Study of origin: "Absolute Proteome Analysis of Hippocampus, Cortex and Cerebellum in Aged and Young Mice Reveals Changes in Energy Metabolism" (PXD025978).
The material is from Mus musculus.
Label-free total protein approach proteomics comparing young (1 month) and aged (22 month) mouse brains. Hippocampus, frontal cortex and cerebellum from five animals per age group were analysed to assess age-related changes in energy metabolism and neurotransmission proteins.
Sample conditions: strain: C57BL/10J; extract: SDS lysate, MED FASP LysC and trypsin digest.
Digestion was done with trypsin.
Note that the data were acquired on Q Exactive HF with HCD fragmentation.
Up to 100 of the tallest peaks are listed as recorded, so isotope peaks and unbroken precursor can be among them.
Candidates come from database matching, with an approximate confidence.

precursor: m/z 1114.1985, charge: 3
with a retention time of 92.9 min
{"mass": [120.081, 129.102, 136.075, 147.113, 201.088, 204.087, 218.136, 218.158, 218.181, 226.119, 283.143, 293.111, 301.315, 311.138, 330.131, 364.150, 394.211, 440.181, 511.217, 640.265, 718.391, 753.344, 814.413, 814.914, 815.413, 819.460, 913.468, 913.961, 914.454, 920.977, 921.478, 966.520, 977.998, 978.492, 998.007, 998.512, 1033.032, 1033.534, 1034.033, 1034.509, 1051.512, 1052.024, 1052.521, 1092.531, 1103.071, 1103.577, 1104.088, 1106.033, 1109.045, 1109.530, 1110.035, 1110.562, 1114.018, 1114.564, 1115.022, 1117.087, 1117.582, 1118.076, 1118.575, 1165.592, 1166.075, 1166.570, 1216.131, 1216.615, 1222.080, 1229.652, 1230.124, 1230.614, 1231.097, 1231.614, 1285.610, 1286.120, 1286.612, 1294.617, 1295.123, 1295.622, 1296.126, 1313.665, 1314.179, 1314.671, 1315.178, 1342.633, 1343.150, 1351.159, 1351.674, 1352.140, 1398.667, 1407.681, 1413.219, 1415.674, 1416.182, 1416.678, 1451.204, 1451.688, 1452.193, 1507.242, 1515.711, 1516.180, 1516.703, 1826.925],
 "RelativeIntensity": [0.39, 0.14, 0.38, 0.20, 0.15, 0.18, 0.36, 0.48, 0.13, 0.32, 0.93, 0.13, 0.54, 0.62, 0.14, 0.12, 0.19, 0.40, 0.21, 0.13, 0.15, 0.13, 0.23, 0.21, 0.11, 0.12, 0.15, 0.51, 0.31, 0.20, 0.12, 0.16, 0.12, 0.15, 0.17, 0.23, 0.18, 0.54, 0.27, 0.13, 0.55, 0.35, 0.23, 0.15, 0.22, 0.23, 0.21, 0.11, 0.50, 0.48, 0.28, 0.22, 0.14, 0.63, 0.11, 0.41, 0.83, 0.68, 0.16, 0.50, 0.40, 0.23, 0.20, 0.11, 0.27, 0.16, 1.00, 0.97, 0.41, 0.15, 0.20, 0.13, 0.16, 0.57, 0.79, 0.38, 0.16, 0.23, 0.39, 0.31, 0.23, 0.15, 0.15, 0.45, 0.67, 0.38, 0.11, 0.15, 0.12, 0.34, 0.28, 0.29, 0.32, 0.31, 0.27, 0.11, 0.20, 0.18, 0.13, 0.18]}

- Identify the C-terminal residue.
  Lysine, K.

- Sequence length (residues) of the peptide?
  28 residues.

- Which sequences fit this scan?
  FYEAELEELDFQGATEESRQHINTWVAK, 0.99

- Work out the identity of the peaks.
  y1 147.11, y6 718.39, y16 1826.93, y16²⁺ 913.96, y17²⁺ 978.00, y18²⁺ 1051.51, y19²⁺ 1109.05, y20²⁺ 1165.59, y21²⁺ 1230.12, y22²⁺ 1294.62, y23²⁺ 1351.16, y24²⁺ 1415.67, y25²⁺ 1451.20, y26²⁺ 1515.71, b2 311.14, b3 440.18, b4 511.22, b5 640.27, b6 753.34, y1-H2O 129.10, y22-H2O²⁺ 1285.61, y23-NH3²⁺ 1342.63, y26-NH3²⁺ 1507.24, a2 283.14, EA internal 201.09, YE internal 293.11, EAE internal 330.13, YEA internal 364.15, imm(F) 120.08, imm(Y) 136.08, y17²⁺ isotope 978.49, y22-H2O²⁺ isotope 1286.12, y22-H2O²⁺ 2nd isotope 1286.61, y22²⁺ isotope 1295.12, y22²⁺ 2nd isotope 1295.62, y22²⁺ 3rd isotope 1296.13, y24²⁺ isotope 1416.18, y24²⁺ 2nd isotope 1416.68

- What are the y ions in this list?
  y1, y6, y16, y17, y18, y19, y20, y21, y22, y23, y24, y25 and y26.

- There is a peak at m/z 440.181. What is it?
  The peak at m/z 440.181 is b3: the first 3 residues (FYE), charge 1+.